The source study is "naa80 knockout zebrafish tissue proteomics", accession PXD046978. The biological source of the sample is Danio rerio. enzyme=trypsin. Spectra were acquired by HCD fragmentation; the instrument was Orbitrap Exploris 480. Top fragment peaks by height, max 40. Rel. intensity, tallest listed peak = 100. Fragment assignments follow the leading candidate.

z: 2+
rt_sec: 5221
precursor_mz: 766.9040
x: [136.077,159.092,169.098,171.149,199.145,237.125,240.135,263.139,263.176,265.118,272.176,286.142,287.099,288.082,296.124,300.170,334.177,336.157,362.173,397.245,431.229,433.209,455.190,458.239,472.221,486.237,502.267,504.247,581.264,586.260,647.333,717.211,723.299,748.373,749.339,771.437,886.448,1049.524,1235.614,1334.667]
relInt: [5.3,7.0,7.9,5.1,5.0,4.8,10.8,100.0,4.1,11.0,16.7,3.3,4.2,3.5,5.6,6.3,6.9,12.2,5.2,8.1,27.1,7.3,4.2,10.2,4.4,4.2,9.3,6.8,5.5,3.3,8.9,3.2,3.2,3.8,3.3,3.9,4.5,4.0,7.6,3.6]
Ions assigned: {"136.077": "imm. Y", "171.149": "a2", "199.145": "b2", "458.239": "y4", "581.264": "y10-17(2+)", "647.333": "b6", "771.437": "y7", "886.448": "y8", "1049.524": "y9", "1235.614": "y11", "1334.667": "y12"}
Candidates, best first:
* VVVGEYDTLVPEGR (prob. 90%)
Modifications: none
Monoisotopic mass: 1531.7882 Da
Matched intensity: 18%
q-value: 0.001
Protein match: Coagulation factor X isoform X1 (f10, A0AC58JTH6)
Protein positions: 296-309
Observed mass: 1531.793 Da
Order taken from the database: G4-E5, T8-V10, P11-R14